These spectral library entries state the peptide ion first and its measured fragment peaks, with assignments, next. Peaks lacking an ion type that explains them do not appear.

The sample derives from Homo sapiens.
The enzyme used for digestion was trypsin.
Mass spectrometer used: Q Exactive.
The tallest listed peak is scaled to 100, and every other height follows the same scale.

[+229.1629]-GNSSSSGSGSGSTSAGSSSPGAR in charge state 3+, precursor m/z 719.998
145.060 <31> "internal SG"
158.092 <25> "y1-NH3"
175.119 <50> "y1"
230.171 <24> "intact tag"
383.204 <83> "y4-NH3"
400.231 <56> "y4"
487.266 <25> "y5"
557.290 <25> "b4-H2O"
574.297 <39> "y6"
575.298 <65> "b4"
661.328 <40> "y7"
662.331 <48> "b5"
718.346 <100> "y8"
749.360 <51> "b6"
789.385 <50> "y9"
806.389 <32> "b7"
876.416 <40> "y10"
893.418 <31> "b8"
Est. probability: 99%

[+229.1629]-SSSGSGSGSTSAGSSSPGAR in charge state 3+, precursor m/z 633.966
145.061 <21> "internal SG"
175.119 <33> "y1"
226.119 <15> "internal PGA"
230.170 <19> "intact tag"
317.202 <20> "b1"
383.204 <38> "y4-NH3"
400.231 <30> "y4"
487.263 <22> "y5"
491.267 <23> "b3"
548.289 <46> "b4"
574.296 <27> "y6"
617.311 <13> "b5-H2O"
661.328 <34> "y7"
674.333 <23> "b6-H2O"
692.344 <39> "b6"
700.336 <12> "y8-H2O"
718.346 <100> "y8"
751.378 <15> "a7"
779.376 <33> "b7"
789.385 <35> "y9"
836.395 <39> "b8"
876.418 <37> "y10"
Est. probability: 99%